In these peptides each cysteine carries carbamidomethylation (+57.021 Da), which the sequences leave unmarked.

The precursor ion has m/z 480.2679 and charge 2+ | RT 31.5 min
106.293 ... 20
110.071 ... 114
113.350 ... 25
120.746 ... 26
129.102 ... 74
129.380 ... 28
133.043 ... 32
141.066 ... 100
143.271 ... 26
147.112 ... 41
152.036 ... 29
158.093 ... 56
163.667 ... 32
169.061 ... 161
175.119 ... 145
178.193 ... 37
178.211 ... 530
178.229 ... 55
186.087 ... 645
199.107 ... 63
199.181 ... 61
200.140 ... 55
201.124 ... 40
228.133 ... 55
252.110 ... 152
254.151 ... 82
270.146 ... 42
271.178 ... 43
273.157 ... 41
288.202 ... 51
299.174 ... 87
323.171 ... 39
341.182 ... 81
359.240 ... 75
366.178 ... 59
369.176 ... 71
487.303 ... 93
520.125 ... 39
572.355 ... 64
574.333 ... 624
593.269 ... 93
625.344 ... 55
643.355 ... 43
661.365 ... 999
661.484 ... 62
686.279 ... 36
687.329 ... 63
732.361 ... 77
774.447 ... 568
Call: ANLSSQALR (prob. 99%)
PTMs: none
Formula: C39H70N14O14
Error: +1.7 ppm
Bonds covered: 7 of 8
Measured neutral mass: 958.521 Da
Residues whose order the peaks leave open: A1-N2
Ion assignments: a2 = 158.093, b2-NH3 = 169.061, y1 = 175.119, b2 = 186.087, int(NL-CO) = 200.140, int(LS) = 201.124, int(NL) = 228.133, a3 = 271.178, y2 = 288.202, b3 = 299.174, y3 = 359.240, b4-NH3 = 369.176, y4 = 487.303, y5 = 574.333, y6-H2O = 643.355, y6 = 661.365, y7 = 774.447

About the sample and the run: The biological material was derived from Macaca mulatta. Sample details: material: depleted plasma; health: cortical injury of primary motor cortex; time: 14 days after injury (before second infusion). Peptides were generated by digestion with trypsin. The mass spectrometer used was Orbitrap Fusion Lumos, with HCD as the fragmentation method.